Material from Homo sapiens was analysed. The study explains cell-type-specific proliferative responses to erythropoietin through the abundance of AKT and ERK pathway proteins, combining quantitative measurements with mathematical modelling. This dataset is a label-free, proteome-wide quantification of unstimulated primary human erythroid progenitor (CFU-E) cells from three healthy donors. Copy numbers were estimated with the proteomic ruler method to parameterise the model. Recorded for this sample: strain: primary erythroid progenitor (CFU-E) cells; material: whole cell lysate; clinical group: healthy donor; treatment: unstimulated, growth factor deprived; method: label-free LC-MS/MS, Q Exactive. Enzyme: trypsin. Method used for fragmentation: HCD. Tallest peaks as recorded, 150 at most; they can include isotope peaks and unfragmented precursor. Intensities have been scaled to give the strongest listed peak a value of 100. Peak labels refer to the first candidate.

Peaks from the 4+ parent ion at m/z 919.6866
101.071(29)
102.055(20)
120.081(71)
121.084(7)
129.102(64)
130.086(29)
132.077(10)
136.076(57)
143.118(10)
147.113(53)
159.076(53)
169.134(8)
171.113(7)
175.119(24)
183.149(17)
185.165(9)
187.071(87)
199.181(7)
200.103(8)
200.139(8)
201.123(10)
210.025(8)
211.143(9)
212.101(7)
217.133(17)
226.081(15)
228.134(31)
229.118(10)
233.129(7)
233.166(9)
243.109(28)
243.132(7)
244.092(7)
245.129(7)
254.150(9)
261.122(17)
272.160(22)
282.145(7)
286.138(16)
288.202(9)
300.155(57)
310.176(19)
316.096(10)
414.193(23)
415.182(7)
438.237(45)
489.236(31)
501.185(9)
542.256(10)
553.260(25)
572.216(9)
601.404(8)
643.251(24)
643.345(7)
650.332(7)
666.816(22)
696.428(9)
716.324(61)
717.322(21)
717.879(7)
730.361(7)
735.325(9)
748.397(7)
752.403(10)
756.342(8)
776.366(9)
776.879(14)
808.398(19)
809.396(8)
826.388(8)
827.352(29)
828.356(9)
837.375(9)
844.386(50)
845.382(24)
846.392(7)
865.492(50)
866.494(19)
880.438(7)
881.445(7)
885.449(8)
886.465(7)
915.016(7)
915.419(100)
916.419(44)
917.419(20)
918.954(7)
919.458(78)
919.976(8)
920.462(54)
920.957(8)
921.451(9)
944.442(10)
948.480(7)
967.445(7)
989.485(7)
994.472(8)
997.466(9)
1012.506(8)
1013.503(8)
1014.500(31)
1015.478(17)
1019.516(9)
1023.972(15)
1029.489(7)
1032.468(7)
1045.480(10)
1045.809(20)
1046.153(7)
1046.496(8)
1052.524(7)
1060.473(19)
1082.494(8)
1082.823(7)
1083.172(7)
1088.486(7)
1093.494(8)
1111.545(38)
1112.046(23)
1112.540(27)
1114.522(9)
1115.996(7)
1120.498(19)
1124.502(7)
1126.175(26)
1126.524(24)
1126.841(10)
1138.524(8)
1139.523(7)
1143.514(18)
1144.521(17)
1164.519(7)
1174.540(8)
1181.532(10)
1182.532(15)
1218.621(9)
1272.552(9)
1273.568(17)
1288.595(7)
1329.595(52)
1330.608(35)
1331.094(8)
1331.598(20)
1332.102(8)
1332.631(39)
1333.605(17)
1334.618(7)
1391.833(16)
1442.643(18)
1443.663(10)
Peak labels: 147.113: y1 | 310.176: y2 | 438.237: y4 | 553.260: y5 | 716.324: y6 | 844.386: y7 | 915.419: y8 | 1329.595: y12 | 187.071: b2 | 300.155: b3 | 414.193: b4 | 542.256: b5 | 1060.473: b18^2 | 944.442: b25^3 | 129.102: y1-H2O | 130.086: y1-NH3 | 827.352: y7-NH3 | 997.466: y9-NH3 | 282.145: b3-H2O | 159.076: a2 | 272.160: a3 | 143.118: int(LG-CO) | 171.113: int(LG) | 200.103: int(AQ) | 200.139: int(IN-CO) | 201.123: int(EV-CO) | 228.134: int(IN) | 229.118: int(EV) | 243.109: int(NQ) | 243.132: int(EL) | 244.092: int(DGA) | 415.182: int(GEEV) | 101.071: immonium Q | 102.055: immonium E | 120.081: immonium F | 136.076: immonium Y | 121.084: immonium F M+1 | 717.322: y6 M+1 | 828.356: y7-NH3 M+1 | 845.382: y7 M+1 | 846.392: y7 M+2 | 916.419: y8 M+1 | 917.419: y8 M+2 | 1330.608: y12 M+1
Candidate peptides:
- DAINQGMDEELERDEKVFLLGEEVAQYDGAYK picked at isotope +1 | 90%
Share of listed intensity explained: 48%
Bonds covered: 13 of 31
Protein: Pyruvate dehydrogenase E1 component subunit beta, mitochondrial (PDHB, P11177)
Position in protein: 37-68